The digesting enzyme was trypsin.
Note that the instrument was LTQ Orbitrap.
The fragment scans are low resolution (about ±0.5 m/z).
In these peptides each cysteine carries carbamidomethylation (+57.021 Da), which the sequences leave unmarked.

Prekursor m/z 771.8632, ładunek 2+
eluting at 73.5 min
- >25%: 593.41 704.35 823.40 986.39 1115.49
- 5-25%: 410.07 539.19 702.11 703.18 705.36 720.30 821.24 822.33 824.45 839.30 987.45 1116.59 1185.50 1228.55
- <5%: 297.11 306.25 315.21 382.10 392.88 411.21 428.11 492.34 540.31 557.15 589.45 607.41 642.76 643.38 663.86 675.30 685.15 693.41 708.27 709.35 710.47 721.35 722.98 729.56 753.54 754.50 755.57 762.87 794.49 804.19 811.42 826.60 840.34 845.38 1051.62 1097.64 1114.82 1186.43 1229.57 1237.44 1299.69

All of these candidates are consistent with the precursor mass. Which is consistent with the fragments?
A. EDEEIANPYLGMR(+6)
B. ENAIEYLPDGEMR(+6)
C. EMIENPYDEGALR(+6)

B, i.e. ENAIEYLPDGEMR(+6).

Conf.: 99%
Fragment matches:
mz,ion
823.40,y7+
986.39,y8+
1115.49,y9+
1228.55,y10+
315.21,b3+
428.11,b4+
557.15,b5+
720.30,b6+
297.11,b3-H2O+
410.07,b4-H2O+
539.19,b5-H2O+
762.87,p-H2O++
721.35,b6+ M+1
824.45,y7+ M+1
987.45,y8+ M+1
1116.59,y9+ M+1
1229.57,y10+ M+1